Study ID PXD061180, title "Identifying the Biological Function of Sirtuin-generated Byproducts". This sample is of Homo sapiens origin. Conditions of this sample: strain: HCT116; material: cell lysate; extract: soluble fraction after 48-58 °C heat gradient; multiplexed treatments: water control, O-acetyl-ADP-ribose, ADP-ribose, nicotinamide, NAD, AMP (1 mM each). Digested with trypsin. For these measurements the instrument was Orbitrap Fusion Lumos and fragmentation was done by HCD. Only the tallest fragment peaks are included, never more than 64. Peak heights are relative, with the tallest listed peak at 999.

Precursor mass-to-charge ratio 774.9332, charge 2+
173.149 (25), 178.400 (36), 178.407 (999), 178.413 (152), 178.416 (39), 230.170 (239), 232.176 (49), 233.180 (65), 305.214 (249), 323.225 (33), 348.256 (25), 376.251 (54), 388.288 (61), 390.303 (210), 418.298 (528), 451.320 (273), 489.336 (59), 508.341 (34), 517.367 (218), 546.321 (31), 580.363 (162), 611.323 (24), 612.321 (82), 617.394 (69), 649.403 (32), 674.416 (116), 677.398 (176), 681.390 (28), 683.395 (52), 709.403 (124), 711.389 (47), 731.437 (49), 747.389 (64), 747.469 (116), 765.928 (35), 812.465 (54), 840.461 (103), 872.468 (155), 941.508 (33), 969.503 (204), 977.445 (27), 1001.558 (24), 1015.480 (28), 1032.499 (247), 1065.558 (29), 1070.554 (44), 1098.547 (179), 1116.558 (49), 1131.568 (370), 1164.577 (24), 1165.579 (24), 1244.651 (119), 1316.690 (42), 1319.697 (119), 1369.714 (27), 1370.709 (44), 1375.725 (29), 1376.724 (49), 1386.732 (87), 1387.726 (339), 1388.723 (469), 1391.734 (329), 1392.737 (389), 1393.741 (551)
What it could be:
1) [+304.2071]-IVC[+57.0215]YEEK[+304.2071] (prob. 0.99)
Modified residues: a TMTpro tag on the N-terminus, carbamidomethylation on C3 and a TMTpro tag on K7; Chemical formula: C57[13C]14H115N11[15N]4O20S; Theoretical neutral mass: 1547.8515 Da; Precursor error: +0.2 ppm; Intensity explained: 39%; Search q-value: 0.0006; Protein: Translation initiation factor IF-2, mitochondrial (MTIF2, P46199); Protein positions: 709-715; Neutral mass: 1547.852 Da; Order not fixed by the main ion series: none
Peak labels:
ion	m/z
cleaved tag	305.21
a1	390.30
b1	418.30
y1	451.32
b2	517.37
y2	580.36
a3	649.40
b3	677.40
y3	709.40
parent-18(2+)	765.93
a4	812.47
b4	840.46
y4	872.47
a5	941.51
b5	969.50
y5-17	1015.48
y5	1032.50
a6	1070.55
b6	1098.55
y6	1131.57